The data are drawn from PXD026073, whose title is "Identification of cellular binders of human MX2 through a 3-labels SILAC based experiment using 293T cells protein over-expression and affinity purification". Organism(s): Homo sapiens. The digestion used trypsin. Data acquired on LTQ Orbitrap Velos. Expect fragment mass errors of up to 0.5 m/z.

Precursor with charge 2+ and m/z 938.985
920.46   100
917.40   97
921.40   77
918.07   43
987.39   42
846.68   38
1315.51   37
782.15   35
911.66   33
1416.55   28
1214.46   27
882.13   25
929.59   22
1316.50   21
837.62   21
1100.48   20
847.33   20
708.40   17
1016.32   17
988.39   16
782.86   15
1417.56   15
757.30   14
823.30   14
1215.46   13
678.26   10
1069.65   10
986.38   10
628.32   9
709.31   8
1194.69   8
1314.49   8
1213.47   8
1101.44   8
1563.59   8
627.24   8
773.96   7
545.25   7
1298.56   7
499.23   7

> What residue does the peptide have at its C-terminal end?
Lysine, written K.

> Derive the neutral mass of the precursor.
Taking the proton mass 1.00728 off the m/z and then multiplying by 2 gives 1875.955 Da.

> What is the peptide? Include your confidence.
IAEFTTNLTEEEEK[Label:2H(4)]SK[Label:2H(4)] (99%)

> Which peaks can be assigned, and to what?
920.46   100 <?>
917.40   97 <?>
921.40   77 <?>
918.07   43 <?>
987.39   42 <y8+>
846.68   38 <y14++>
1315.51   37 <y11+>
782.15   35 <y13++>
911.66   33 <?>
1416.55   28 <y12+>
1214.46   27 <y10+>
882.13   25 <?>
929.59   22 <?>
1316.50   21 <y11+ iso1>
837.62   21 <?>
1100.48   20 <y9+>
847.33   20 <?>
708.40   17 <?>
1016.32   17 <?>
988.39   16 <y8+ iso1>
782.86   15 <?>
1417.56   15 <y12+ iso1>
757.30   14 <y6+>
823.30   14 <?>
1215.46   13 <y10+ iso1>
678.26   10 <?>
1069.65   10 <?>
986.38   10 <?>
628.32   9 <y5+>
709.31   8 <?>
1194.69   8 <?>
1314.49   8 <?>
1213.47   8 <?>
1101.44   8 <y9+ iso1>
1563.59   8 <y13+>
627.24   8 <?>
773.96   7 <?>
545.25   7 <b5-NH3+>
1298.56   7 <y11-NH3+>
499.23   7 <y4+>

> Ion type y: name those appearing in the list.
y4, y5, y6, y8, y9, y10, y11, y12, y13 and y14.

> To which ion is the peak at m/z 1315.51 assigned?
The identity of the m/z 1315.51 peak is y11+: the last 11 residues (TNLTEEEEKSK), charge 1+.

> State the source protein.
Myosin-9 (MYH9, P35579), residues 1001 to 1016.